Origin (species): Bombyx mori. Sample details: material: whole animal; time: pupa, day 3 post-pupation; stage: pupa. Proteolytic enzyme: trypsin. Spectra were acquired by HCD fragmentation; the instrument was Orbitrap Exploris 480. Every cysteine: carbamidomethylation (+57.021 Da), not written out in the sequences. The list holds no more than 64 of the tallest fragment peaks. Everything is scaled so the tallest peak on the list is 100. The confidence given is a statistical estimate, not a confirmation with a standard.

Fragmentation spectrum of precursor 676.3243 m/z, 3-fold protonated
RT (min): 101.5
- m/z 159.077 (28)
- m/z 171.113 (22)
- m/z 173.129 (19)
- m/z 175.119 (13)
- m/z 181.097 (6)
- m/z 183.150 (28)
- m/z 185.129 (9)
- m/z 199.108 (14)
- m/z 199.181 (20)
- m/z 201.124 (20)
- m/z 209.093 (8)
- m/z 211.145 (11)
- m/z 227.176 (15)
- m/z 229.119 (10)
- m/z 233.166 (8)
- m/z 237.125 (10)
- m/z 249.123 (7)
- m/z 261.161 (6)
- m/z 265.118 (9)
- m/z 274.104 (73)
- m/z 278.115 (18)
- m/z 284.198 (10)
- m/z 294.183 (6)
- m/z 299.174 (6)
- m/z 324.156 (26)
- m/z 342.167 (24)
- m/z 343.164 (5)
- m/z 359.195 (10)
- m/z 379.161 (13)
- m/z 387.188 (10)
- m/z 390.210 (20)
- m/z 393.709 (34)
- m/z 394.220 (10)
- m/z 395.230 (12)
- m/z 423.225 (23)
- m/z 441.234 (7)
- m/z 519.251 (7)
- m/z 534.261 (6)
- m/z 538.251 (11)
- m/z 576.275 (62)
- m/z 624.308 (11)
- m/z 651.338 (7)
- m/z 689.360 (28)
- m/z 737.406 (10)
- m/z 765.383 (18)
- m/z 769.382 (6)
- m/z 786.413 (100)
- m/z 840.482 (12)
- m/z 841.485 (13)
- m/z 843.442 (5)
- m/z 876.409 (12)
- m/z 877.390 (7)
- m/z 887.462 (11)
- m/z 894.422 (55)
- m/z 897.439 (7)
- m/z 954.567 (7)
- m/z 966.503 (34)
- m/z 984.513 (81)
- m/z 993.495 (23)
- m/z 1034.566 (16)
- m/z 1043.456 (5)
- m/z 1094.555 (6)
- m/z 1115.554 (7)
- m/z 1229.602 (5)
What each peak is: 159.08 is b2, 171.11 is int(LG), 175.12 is y1, 181.10 is int(PT-H2O), 183.15 is int(PL-CO), 199.11 is int(PT), 201.12 is int(DL-CO), 211.15 is int(PL), 229.12 is int(DL), 233.17 is int(LF-CO), 237.13 is int(TY-CO), 249.12 is int(FT), 261.16 is int(LF), 265.12 is int(TY), 274.10 is b3, 278.12 is int(YN), 359.20 is a4, 379.16 is int(TYN), 387.19 is b4, 390.21 is y4, 393.71 is y8++, 519.25 is y5, 534.26 is b5, 576.28 is y6, 689.36 is y7, 769.38 is y8-NH3, 786.41 is y8, 887.46 is y9, 966.50 is y10-H2O, 984.51 is y10, 1043.46 is b9, 1115.55 is y11, 1229.60 is y12
ID: SADLFTYNMPTPLGEGGTR 99%
PTMs: none; Formula: C88H135N23O30S; Calculated mass: 2025.9466 Da; Precursor error: +2.2 ppm; Explained intensity: 63%; Bonds covered: 14 of 18; Neutral mass: 2025.951 Da